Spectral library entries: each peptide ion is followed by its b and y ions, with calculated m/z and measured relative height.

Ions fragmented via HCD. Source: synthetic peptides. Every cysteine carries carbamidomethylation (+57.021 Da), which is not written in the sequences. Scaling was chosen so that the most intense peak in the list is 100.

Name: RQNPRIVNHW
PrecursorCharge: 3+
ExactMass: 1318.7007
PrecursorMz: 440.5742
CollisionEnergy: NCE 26
ions:
  558.313: 100.0  # b9++
  489.783: 49.0  # b8++
  205.097: 18.7  # y1
  342.156: 3.6  # y2
  399.210: 3.4  # b3
  432.762: 2.2  # b7++
  326.686: 2.2  # b5++
  668.352: 1.3  # y5
  461.256: 1.0  # y7++
  555.267: 0.9  # y4
  456.199: 0.9  # y3
  978.559: 0.8  # b8
  582.307: 0.5  # y9++

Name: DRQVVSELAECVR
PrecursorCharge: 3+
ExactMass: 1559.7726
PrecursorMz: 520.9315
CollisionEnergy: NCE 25
ions:
  634.298: 100.0  # y5
  814.405: 74.0  # b7
  563.261: 66.6  # y4
  499.262: 31.6  # b4
  598.331: 30.8  # b5
  747.382: 26.1  # y6
  434.218: 19.4  # y3
  963.456: 18.3  # y8
  464.248: 17.8  # b8++
  927.489: 15.1  # b8
  374.195: 14.5  # y6++
  407.706: 13.5  # b7++
  175.119: 11.0  # y1
  685.363: 10.5  # b6
  317.652: 9.9  # y5++
  998.527: 6.1  # b9
  299.669: 5.6  # b5++
  343.185: 5.5  # b6++
  499.767: 5.5  # b9++
  876.424: 4.7  # y7
  274.187: 4.6  # y2
  400.194: 2.5  # b3

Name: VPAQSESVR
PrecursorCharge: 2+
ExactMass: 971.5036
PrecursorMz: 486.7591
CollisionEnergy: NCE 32
ions:
  437.225: 100.0  # y8++
  776.390: 39.9  # y7
  705.353: 26.2  # y6
  577.294: 22.4  # y5
  873.442: 13.2  # y8
  197.128: 7.5  # b2
  361.219: 3.9  # y3
  490.262: 3.8  # y4
  175.119: 3.4  # y1
  268.166: 2.1  # b3
  353.180: 1.5  # y6++
  396.224: 1.2  # b4
  274.187: 0.8  # y2
  388.698: 0.7  # y7++
  699.331: 0.3  # b7
  483.256: 0.2  # b5
  612.299: 0.1  # b6

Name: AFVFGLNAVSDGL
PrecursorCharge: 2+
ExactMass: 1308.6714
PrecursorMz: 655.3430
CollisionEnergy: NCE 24
ions:
  189.123: 100.0  # y2
  219.113: 77.3  # b2
  391.182: 75.3  # y4
  132.102: 67.4  # y1
  318.181: 65.8  # b3
  304.150: 34.2  # y3
  635.355: 26.3  # b6
  675.331: 23.9  # y7
  490.251: 23.6  # y5
  820.435: 21.9  # b8
  561.288: 20.3  # y6
  919.504: 13.5  # b9
  992.505: 13.4  # y10
  749.398: 11.4  # b7
  522.271: 9.9  # b5
  465.250: 8.1  # b4

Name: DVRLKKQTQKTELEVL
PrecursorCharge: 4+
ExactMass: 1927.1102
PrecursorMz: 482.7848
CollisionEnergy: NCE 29
ions:
  566.656: 100.0  # b14+++
  132.102: 95.3  # y1
  599.679: 68.6  # b15+++
  849.481: 48.7  # b14++
  523.642: 26.0  # b13+++
  728.418: 19.9  # b12++
  784.960: 12.9  # b13++
  231.170: 10.7  # y2
  663.896: 7.0  # b11++
  485.947: 6.3  # b12+++
  549.325: 6.3  # b9++
  613.372: 5.8  # b10++
  612.383: 4.8  # b5
  485.296: 3.9  # b8++
  480.274: 3.7  # y8++
  434.772: 3.7  # b7++
  442.933: 2.2  # b11+++
  740.478: 2.1  # b6
  215.103: 1.7  # b2

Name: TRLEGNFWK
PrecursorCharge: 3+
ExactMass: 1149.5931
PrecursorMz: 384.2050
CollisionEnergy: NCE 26
ions:
  258.156: 100.0  # b2
  333.192: 67.6  # y2
  480.261: 67.5  # y3
  371.240: 66.6  # b3
  557.304: 57.4  # b5
  651.325: 41.5  # y5
  500.283: 40.5  # b4
  147.113: 39.3  # y1
  671.347: 37.9  # b6
  240.634: 16.1  # y3++
  594.303: 14.5  # y4
  525.280: 11.5  # y8++
  250.645: 11.4  # b4++
  780.367: 6.1  # y6
  818.416: 5.2  # b7
  297.655: 1.9  # y4++
  129.582: 1.5  # b2++

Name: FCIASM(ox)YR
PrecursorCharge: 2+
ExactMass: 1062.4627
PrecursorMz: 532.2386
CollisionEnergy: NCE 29
ions:
  756.371: 100.0  # y6
  643.287: 94.0  # y5
  308.106: 77.9  # b2
  572.250: 28.5  # y4
  916.402: 14.7  # y7
  458.704: 8.9  # y7++
  421.190: 6.8  # b3
  175.119: 4.1  # y1
  485.218: 3.7  # y3
  338.182: 2.8  # y2
  492.228: 1.5  # b4
  378.689: 1.0  # y6++
  322.147: 0.4  # y5++

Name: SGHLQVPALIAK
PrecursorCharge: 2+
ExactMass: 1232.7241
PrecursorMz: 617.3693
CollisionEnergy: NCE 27
ions:
  622.331: 100.0  # b6
  147.113: 88.6  # y1
  545.343: 86.2  # y10++
  218.150: 83.1  # y2
  282.120: 80.8  # b3
  839.535: 78.8  # y8
  903.505: 74.9  # b9
  612.408: 69.2  # y6
  952.619: 54.3  # y9
  395.204: 49.8  # b4
  711.476: 44.3  # y7
  523.262: 41.9  # b5
  1016.589: 34.8  # b10
  452.256: 15.4  # b9++
  1087.626: 13.8  # b11
  790.421: 13.4  # b8
  331.234: 10.5  # y3